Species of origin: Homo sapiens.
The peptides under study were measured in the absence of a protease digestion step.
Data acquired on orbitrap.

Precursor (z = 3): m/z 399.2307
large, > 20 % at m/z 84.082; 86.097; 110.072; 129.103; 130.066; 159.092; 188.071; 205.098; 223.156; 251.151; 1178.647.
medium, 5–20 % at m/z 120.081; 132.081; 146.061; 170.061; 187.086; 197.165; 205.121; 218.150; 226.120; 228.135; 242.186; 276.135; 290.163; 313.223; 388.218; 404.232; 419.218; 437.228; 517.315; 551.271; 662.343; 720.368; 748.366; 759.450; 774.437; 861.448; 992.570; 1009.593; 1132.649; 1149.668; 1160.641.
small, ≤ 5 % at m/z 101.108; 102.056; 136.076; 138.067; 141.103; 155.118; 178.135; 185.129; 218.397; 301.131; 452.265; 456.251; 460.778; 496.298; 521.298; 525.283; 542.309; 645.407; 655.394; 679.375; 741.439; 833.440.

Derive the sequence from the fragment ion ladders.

The precursor m/z of 399.2307 at charge 3+ translates to a neutral mass of 1194.670 Da.

y ions, from the C-terminus, starting at water plus a proton (19.018):
y1 205.098: +186.080 = W
y2 276.135: +71.037 = A
y3 404.232: +128.097 = K
y4 517.315: +113.083 = L/I
y5 645.407: +128.092 = K
y6 759.450: +114.043 = N
How far from the last y ion to MH+? 436.23 = unidentified residues

b-ion series, N-terminus onward, starting at 1.007 (a proton):
b2 251.151: +250.144 = maybe H + L/I; order not shown
b3 437.228: +186.077 = W
b4 551.271: +114.043 = N
b5 679.375: +128.104 = K

Partial sequence: [250.144 Da]WNKLKAW. L = Leu or Ile.

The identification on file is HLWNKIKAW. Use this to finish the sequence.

250.144 = HL (calculated 250.143)
Calculated mass 1194.666 Da; observed 1194.670 Da.

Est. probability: 0.99
Annotated peaks:
159.092  Imm-W
84.082  Imm-K-NH3
110.072  Imm-H
251.151  b_2+
223.156  a_2+
86.097  Imm-L/I
205.098  y_1+
404.232  y_3+
662.343  b_5-NH3+
242.186  int(KI)
517.315  y_4+
276.135  y_2+
419.218  b_3-H2O+
437.228  b_3+
388.218  b_6-NH3++
313.223  int(IKA)
551.271  b_4+
187.086  y_1-H2O+
759.450  y_6+
774.437  b_6-H2O+
542.309  int(LWNK)
645.407  y_5+
679.375  b_5+
521.298  y_8-NH3++
496.298  b_8++
301.131  int(WN)
101.108  Imm-K
460.778  b_7++
452.265  b_7-NH3++